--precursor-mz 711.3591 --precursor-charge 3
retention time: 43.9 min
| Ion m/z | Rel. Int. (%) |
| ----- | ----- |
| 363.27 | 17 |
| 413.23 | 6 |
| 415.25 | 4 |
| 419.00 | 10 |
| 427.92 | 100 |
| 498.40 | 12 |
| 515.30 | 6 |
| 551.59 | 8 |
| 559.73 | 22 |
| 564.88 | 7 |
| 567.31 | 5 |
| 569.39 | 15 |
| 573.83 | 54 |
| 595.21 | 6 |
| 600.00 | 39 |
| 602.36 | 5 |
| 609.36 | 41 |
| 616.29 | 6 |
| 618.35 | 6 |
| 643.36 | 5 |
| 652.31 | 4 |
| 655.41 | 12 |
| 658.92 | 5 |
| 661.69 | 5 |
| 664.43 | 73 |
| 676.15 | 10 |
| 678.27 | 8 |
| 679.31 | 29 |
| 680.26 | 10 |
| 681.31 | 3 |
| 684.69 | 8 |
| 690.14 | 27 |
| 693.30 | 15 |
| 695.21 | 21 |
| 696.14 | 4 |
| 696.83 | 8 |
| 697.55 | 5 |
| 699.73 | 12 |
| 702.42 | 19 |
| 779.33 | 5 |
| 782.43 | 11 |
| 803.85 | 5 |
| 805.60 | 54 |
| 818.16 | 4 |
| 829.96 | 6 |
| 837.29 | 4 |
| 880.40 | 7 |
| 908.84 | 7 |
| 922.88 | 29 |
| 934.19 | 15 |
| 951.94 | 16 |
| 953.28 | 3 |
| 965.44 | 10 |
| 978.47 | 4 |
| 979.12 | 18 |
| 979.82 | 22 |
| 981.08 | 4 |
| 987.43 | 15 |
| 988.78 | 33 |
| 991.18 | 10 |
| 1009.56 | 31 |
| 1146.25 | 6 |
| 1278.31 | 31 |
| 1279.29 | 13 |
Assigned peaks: 498.40 -> y4, 569.39 -> y5 +A, 363.27 -> y6++ +R, 427.92 -> y7++ +E, 600.00 -> y11++, 664.43 -> y12++ +E, 415.25 -> b2 +[TMT6plex]-GQ, 690.14 -> b5 +GSM, 934.19 -> b7 +DE, 991.18 -> b8 +G, 1278.31 -> b11 +TAD, 782.43 -> b13++ +ER, 922.88 -> b16++ +APL, 979.82 -> b17++ +I, 655.41 -> y12-H2O++, 695.21 -> b12-H2O++, 1279.29 -> b11 isotope
Ranking:
- [TMT6plex]-GQGSMDEGTADERAPLIR, probability 99%
Elemental formula: C84[13C]4H147N26[15N]O32S
Theoretical neutral mass: 2131.0531 Da
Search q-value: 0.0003
Protein: Lysosome membrane protein 2 (SCARB2, Q14108)
Protein positions: 460-477
Observed mass: 2131.055 Da
Residues whose order the peaks leave open: G1-Q2, G3-M5, T9-D11, P15-L16

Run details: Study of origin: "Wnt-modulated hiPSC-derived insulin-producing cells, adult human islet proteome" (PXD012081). The biological source of the sample is Homo sapiens. Sample details: run type: fraction series; material: hiPSC-derived pancreatic endocrine cells and adult pancreatic islets (mixed in TMT pool); extract: basic pH reversed-phase peptide fraction. The proteins were cleaved with trypsin. For these measurements the instrument was Orbitrap Fusion and fragmentation was done by CID. MS2 resolution: low (0.5 m/z tolerance).